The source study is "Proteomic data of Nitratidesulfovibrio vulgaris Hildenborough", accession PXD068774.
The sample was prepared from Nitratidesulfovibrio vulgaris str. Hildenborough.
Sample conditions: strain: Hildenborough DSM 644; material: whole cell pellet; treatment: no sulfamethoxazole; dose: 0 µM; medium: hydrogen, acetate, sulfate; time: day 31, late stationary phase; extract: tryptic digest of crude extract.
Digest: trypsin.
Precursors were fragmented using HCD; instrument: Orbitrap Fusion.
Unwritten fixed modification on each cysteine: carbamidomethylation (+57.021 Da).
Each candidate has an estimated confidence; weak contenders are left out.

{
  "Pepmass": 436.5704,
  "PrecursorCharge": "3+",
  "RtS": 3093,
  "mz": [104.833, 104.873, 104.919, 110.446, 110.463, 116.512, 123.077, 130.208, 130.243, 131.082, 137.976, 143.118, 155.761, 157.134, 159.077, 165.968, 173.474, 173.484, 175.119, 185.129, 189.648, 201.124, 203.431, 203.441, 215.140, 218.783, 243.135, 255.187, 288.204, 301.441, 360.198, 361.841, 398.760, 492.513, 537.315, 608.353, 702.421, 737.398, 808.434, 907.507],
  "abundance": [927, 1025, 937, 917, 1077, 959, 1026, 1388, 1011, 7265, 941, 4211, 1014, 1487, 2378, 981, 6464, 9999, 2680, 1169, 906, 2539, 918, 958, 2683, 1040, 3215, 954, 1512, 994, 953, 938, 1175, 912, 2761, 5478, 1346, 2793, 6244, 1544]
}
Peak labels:
* 175.119 = y1
* 537.315 = y4
* 608.353 = y5
* 737.398 = y6
* 808.434 = y7
* 907.507 = y8
* 159.077 = b2
* 360.198 = y6-H2O^2
* 131.082 = a2
Top hit: SALEVAEAAYKR
Confidence: 0.99
Also possible: none
Chemical formula: C57H94N16O19; Error: +1.0 ppm; Explained intensity: 37%; Backbone bonds with an ion: 7 of 11; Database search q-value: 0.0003; From protein: Type I secretion outer membrane protein, TolC family (DVU_1013, Q72DB6); Position in protein: 215-226; Species: Nitratidesulfovibrio vulgaris; Precursor neutral mass: 1306.689 Da